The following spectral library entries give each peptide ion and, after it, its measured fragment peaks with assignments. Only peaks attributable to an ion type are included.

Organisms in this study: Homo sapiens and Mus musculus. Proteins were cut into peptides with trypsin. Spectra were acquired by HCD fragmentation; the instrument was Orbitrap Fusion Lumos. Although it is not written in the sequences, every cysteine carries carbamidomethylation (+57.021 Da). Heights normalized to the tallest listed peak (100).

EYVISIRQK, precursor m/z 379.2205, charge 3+
147.113	15	y1
265.119	10	a2
272.683	4	y4^2+
275.103	3	b2-H2O
296.198	3	internal ISI-H2O
314.208	29	internal ISI
316.199	35	y5^2+
357.225	5	internal SIR
372.741	31	y6^2+
413.265	3	y7-H2O^2+
414.247	5	y3-NH3
422.275	7	y7^2+
431.273	12	y3
485.284	4	internal SIRQ
527.331	2	y4-NH3
544.357	14	y4
613.379	4	y5-H2O
614.364	9	y5-NH3
631.389	100	y5
744.474	16	y6
Reliability: 0.99

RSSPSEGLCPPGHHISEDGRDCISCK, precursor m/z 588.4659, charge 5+
147.113	5	y1
223.155	6	internal HI-CO
251.151	8	internal HI
307.144	4	y2
313.649	7	b6-H2O^2+
331.144	3	internal GLC
331.173	7	b3
342.160	5	b7-H2O^2+
351.165	9	b7^2+
407.707	4	b8^2+
487.263	3	a5
497.247	9	b5-H2O
498.224	22	y8^2+
515.258	9	b5
555.738	3	y9^2+
623.278	25	y16^3+
644.300	14	b6
655.629	100	y17^3+
663.775	9	y11^2+
673.326	3	a7
683.311	4	b7-H2O
701.322	64	b7
708.973	27	y18^3+
720.317	5	y12^2+
765.674	3	y20^3+
786.411	9	a8
788.846	6	y13^2+
796.396	5	b8-H2O
814.406	38	b8
885.887	4	y15^2+
934.412	14	y16^2+
974.436	4	b9
982.939	13	y17^2+
Reliability: 0.99

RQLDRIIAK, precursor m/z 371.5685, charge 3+
147.113	23	y1
200.140	4	y2-H2O
201.124	3	y2-NH3
218.150	12	y2
285.168	9	b2
300.714	7	y5^2+
326.681	10	b5-NH3^2+
331.235	4	y3
335.194	100	b5^2+
365.894	5	parent-NH3^3+
382.731	4	b6-H2O^2+
383.224	5	b6-NH3^2+
383.278	2	internal RII
391.737	51	b6^2+
398.252	5	b3
439.273	4	b7-H2O^2+
439.766	8	b7-NH3^2+
448.279	82	b7^2+
454.314	3	internal RIIA
475.284	5	b8-NH3^2+
483.797	59	b8^2+
496.253	5	b4-NH3
513.279	26	b4
583.394	2	y5-NH3
652.354	14	b5-NH3
765.439	14	b6-NH3
878.522	3	b7-NH3
895.548	5	b7
Reliability: 0.99